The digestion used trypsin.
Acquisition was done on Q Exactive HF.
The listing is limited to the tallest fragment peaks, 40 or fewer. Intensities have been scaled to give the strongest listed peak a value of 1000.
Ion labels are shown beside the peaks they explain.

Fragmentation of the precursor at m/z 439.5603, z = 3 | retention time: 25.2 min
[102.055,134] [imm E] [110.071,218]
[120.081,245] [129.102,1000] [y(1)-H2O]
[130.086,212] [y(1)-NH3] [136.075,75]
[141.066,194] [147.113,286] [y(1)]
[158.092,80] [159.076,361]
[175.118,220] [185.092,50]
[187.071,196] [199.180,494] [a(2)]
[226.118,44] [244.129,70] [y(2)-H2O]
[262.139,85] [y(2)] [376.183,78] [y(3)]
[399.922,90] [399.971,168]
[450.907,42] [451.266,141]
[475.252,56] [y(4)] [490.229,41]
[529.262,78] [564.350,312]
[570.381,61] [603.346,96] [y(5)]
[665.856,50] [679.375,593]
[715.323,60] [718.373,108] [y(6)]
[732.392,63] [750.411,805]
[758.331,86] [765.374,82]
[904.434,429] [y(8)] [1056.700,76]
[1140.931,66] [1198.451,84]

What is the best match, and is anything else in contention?
LIGEGEDKVNDK, probability 0.99
Likely interfering peptide: KADIIYR (2+, m/z 439.76): 175.118 y(1); 451.266 y(3); 564.350 y(4); 679.375 y(5); 750.411 y(6)